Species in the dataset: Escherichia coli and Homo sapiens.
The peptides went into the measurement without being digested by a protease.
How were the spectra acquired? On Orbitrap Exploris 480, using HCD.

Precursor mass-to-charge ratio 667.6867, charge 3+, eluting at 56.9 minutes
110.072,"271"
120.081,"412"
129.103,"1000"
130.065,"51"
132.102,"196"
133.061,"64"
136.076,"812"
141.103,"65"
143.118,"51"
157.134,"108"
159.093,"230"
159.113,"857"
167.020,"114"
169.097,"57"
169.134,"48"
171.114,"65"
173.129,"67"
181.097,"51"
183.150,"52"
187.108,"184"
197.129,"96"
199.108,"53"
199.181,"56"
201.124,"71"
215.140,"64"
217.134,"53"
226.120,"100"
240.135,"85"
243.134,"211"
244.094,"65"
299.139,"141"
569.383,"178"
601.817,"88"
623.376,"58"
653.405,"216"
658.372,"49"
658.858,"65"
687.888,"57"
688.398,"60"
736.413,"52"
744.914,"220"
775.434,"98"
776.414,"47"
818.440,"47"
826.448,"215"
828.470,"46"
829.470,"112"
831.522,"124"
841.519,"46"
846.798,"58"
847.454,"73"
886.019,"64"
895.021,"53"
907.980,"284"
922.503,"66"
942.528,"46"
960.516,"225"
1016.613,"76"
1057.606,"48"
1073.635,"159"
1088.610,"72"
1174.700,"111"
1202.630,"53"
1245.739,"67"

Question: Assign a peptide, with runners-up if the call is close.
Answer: SVYYNEATGGKYVPRAIL, probability 99%

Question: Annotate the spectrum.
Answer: 132.102 y1, 569.383 y5, 831.522 y7, 1073.635 y10, 1174.700 y11, 1245.739 y12, 623.376 y12 2+, 687.888 y13 2+, 744.914 y14 2+, 826.448 y15 2+, 907.980 y16 2+, 187.108 b2, 736.413 y14-NH3 2+, 169.097 b2-H2O, 159.113 a2, 169.134 internal-VP-CO, 197.129 internal-VP, 244.094 internal-NE, 136.076 imm(Y)

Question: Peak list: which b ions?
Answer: b2.